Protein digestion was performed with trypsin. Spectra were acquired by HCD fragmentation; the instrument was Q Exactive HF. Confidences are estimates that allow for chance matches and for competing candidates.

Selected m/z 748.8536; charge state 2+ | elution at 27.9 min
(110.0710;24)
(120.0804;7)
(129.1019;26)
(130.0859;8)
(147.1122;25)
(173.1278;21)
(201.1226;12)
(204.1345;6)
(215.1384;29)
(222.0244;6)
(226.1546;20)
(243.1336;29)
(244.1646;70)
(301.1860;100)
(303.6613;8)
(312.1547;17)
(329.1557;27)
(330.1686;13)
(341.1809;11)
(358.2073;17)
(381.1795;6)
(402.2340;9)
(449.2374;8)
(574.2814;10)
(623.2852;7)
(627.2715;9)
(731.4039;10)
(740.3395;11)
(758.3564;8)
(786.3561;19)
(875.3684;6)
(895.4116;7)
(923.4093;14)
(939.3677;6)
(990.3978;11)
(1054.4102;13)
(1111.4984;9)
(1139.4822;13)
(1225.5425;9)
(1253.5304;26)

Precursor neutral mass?
(m/z − 1.00728) × 2 = 1495.693 Da.

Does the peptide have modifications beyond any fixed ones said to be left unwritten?
No modification to report.

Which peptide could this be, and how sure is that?
* RGDFFYHSENPK, probability 90%

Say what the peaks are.
147.1122 y(1) | 244.1646 y(2) | 358.2073 y(3) | 574.2814 y(5) | 329.1557 b(3) | 623.2852 b(5) | 786.3561 b(6) | 923.4093 b(7) | 1139.4822 b(9) | 1253.5304 b(10) | 627.2715 b(10)²⁺ | 129.1019 y(1)-H2O | 130.0859 y(1)-NH3 | 226.1546 y(2)-H2O | 341.1809 y(3)-NH3 | 758.3564 a(6) | 895.4116 a(7) | 1111.4984 a(9) | 1225.5425 a(10) | 740.3395 precursor-NH3²⁺ | 110.0710 imm H | 120.0804 imm F

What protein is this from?
Transmembrane protein 43 (TMEM43, Q9BTV4, Homo sapiens), residues 221 to 232.

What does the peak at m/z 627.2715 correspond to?
Peak at m/z 627.2715, assigned b(10)²⁺: the first 10 residues (RGDFFYHSEN), charge 2+.

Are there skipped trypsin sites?
1, on the C-terminal side of R1.

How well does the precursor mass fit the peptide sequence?
With a calculated m/z of 748.8495, the error comes to +5.5 ppm.